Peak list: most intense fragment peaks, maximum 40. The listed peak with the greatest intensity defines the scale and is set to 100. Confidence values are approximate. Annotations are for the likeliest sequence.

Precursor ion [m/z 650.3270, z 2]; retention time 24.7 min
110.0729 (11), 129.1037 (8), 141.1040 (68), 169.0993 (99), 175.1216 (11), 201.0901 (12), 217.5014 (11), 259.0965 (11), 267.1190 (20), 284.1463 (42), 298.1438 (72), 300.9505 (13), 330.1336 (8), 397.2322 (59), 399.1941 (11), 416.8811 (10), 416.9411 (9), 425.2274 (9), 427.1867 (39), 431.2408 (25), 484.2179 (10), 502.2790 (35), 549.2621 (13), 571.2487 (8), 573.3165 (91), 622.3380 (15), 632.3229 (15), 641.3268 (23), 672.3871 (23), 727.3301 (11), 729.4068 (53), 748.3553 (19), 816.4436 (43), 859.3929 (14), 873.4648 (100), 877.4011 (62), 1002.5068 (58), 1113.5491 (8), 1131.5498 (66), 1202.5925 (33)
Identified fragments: 175.1216 y1 | 431.2408 y5 | 502.2790 y6 | 573.3165 y7 | 672.3871 y8 | 729.4068 y9 | 816.4436 y10 | 873.4648 y11 | 1002.5068 y12 | 1131.5498 y13 | 1202.5925 y14 | 169.0993 b2 | 298.1438 b3 | 427.1867 b4 | 727.3301 b8 | 1113.5491 y13-H2O | 141.1040 a2 | 399.1941 a4 | 641.3268 precursor-H2O 2+ | 201.0901 AE internal | 259.0965 EE internal | 330.1336 AEE internal
Proposed peptide: PAEEGSGVAAGGAAR (near certain)
Modifications: none
Molecular formula: C52H86N18O21
Calculated monoisotopic mass: 1298.6215 Da
Intensity explained: 72%
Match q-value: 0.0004
Source protein: Small ribosomal subunit protein uS5 (rpsE, A0AB35FZU4)
Location: 100-114
Order taken from the database: G11-A14

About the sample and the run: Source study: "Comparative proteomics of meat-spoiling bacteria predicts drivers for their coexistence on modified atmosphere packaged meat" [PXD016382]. Sample details: material: bacterial cells; medium: meat simulation medium; time: exponential growth phase. The protease here was trypsin. Fragmentation: HCD; instrument: Q Exactive HF-X.